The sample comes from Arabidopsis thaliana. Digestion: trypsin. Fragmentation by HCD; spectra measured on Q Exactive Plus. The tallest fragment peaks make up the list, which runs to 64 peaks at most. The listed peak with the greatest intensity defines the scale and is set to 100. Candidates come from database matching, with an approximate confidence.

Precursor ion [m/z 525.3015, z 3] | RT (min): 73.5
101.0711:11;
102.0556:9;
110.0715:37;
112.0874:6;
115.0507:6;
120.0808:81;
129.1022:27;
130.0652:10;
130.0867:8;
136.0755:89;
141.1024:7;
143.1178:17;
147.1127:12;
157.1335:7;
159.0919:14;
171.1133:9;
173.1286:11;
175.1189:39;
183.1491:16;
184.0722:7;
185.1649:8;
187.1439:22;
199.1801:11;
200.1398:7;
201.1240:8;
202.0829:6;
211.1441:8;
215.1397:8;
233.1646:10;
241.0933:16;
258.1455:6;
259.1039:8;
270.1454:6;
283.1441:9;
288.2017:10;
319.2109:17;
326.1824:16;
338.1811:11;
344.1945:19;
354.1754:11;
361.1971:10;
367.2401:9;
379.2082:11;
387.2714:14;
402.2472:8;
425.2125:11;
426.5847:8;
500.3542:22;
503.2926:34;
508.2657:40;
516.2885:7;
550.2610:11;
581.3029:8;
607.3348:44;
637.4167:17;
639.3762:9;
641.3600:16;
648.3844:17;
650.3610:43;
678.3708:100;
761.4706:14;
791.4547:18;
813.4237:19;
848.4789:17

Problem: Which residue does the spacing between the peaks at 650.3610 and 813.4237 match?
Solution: The gap equals 163.0627 and corresponds to tyrosine (Y), which has a residue mass of 163.0633.

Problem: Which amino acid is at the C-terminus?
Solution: That is arginine (R).

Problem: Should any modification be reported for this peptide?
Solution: None.

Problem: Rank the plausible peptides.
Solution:
  LQHLVGIYFTNLR (very high, 99%)

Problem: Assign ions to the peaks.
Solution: y1 175.1189, y2 288.2017, y3 402.2472, y4 503.2926, y5 650.3610, y6 813.4237, b3 379.2082, b6 648.3844, b7 761.4706, b3-18 361.1971, imm. Q 101.0711, imm. H 110.0715, imm. R-17 112.0874, imm. F 120.0808, imm. Y 136.0755